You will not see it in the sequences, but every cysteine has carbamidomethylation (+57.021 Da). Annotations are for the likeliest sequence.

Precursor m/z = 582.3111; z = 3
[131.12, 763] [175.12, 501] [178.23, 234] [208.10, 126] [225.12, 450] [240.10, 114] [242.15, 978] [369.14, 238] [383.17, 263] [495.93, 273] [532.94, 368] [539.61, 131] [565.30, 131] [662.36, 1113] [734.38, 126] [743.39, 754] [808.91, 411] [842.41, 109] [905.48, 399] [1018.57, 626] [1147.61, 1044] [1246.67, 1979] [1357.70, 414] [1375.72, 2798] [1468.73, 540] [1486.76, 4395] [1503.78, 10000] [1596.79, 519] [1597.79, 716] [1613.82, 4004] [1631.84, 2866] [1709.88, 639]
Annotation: 175.12 = y1, 662.36 = y5, 905.48 = y7, 1018.57 = y8, 1147.61 = y9, 1246.67 = y10, 1375.72 = y11, 1503.78 = y12, 1631.84 = y13, 242.15 = b2, 565.30 = y9-H2O 2+, 1357.70 = y11-H2O, 1486.76 = y12-NH3, 743.39 = y12-H2O 2+, 1613.82 = y13-H2O, 225.12 = b2-NH3
Suggested sequence: IQQEVEIKDTETRR
Confidence: 99%
Not ruled out: none
PTMs: none; Theoretical neutral mass: 1743.9115 Da; Share of listed intensity explained: 85%; Observed mass: 1743.911 Da; Residues the ladder does not order: K8-D9, T10-R13

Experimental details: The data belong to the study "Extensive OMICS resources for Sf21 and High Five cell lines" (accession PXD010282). The study's record names Spodoptera frugiperda and Trichoplusia ni. The sample: strain: High Five; material: cells; extract: tryptic peptides, high pH reversed-phase prefractionated; method: MaxQuant Andromeda peak list, HCD FTMS. Enzyme used for proteolysis: trypsin. Peaks come from MaxQuant's processed lists, in which most multiply charged fragments are given as 1+.